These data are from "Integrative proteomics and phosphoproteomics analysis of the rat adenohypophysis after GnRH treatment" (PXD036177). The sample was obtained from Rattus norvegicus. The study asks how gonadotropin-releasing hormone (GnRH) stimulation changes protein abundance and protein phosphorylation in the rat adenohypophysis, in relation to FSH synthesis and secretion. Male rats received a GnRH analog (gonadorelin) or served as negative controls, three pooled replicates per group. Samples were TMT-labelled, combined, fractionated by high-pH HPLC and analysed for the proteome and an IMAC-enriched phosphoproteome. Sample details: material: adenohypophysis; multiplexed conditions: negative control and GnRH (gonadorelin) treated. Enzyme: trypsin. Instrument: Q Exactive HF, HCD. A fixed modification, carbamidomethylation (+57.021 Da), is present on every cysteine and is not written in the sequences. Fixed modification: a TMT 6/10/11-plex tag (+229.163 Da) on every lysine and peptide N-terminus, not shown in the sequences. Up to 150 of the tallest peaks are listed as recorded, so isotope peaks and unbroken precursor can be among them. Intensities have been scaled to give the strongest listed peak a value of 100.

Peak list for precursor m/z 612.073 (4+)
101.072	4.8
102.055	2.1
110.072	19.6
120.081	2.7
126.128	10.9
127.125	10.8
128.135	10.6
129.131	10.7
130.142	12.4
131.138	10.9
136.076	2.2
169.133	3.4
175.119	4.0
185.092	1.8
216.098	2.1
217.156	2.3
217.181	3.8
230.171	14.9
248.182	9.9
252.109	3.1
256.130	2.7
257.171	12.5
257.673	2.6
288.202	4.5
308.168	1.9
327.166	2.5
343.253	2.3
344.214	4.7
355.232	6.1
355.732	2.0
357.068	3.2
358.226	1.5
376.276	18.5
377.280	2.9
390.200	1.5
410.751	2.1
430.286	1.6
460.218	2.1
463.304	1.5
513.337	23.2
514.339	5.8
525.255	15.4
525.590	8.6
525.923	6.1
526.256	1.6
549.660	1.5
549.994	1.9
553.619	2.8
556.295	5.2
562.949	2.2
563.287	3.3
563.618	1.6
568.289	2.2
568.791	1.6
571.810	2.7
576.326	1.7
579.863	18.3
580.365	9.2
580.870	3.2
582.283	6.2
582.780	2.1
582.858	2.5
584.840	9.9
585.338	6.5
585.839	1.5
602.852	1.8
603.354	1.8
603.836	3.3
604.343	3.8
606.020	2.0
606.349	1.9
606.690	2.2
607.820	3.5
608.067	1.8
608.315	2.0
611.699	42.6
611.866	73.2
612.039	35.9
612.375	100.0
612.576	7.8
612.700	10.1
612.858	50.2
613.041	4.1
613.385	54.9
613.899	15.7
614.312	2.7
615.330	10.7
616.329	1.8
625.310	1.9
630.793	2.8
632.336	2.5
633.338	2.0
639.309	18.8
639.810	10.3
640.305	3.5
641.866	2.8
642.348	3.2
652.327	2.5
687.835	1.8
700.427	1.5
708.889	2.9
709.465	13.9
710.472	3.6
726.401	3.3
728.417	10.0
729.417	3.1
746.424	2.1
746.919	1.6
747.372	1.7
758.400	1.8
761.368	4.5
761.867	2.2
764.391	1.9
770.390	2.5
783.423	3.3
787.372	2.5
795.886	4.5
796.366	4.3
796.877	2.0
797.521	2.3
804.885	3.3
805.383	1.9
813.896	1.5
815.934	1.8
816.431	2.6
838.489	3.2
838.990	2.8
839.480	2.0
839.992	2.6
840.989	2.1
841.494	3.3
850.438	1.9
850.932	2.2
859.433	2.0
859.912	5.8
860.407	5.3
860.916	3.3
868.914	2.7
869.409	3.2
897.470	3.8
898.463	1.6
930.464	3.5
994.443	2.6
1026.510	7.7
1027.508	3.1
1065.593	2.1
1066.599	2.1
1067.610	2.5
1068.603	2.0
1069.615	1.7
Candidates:
  NPDGLGNEHNPFSQPVHK | 0.99
Modified residues: only the fixed ones | Chemical formula: C102[13C]8H167N29[15N]2O32 | Calculated mass: 2444.2603 Da | Matched intensity: 35% | Backbone bonds with an ion: 14 of 17 | Measured neutral mass: 2444.263 Da
Identified fragments: 101.072 = immonium Q | 102.055 = immonium E | 110.072 = immonium H | 120.081 = immonium F | 126.128 = reporter | 127.125 = reporter | 128.135 = reporter | 129.131 = reporter | 130.142 = reporter | 131.138 = reporter | 216.098 = SQ internal | 230.171 = tag ion | 252.109 = HN internal | 257.171 = y2(2+) | 257.673 = y2(2+) M+1 | 344.214 = b1 | 355.232 = y4(2+) | 355.732 = y4(2+) M+1 | 376.276 = y1 | 377.280 = y1 M+1 | 410.751 = y5-NH3(2+) | 460.218 = PFSQ internal | 513.337 = y2 | 514.339 = y2 M+1 | 556.295 = b3 | 576.326 = y8-NH3(2+) | 582.283 = b9(2+) | 582.780 = b9(2+) M+1 | 584.840 = y8(2+) | 585.338 = y8(2+) M+1 | 585.839 = y8(2+) M+2 | 607.820 = precursor-NH3(4+) | 608.067 = precursor-NH3(4+) M+1 | 608.315 = precursor-NH3(4+) M+2 | 630.793 = b10-NH3(2+) | 639.309 = b10(2+) | 639.810 = b10(2+) M+1 | 641.866 = y9(2+) | 687.835 = b11(2+) | 709.465 = y4 | 710.472 = y4 M+1 | 726.401 = b5 | 761.368 = b12(2+) | 761.867 = b12(2+) M+1 | 783.423 = b6 | 795.886 = b13-H2O(2+) | 796.366 = b13-NH3(2+) | 804.885 = b13(2+) | 805.383 = b13(2+) M+1 | 859.912 = b14-H2O(2+) | 860.407 = b14-H2O(2+) M+1 | 860.916 = b14-H2O(2+) M+2 | 868.914 = b14(2+) | 869.409 = b14(2+) M+1 | 897.470 = b7 | 1026.510 = b8 | 1027.508 = b8 M+1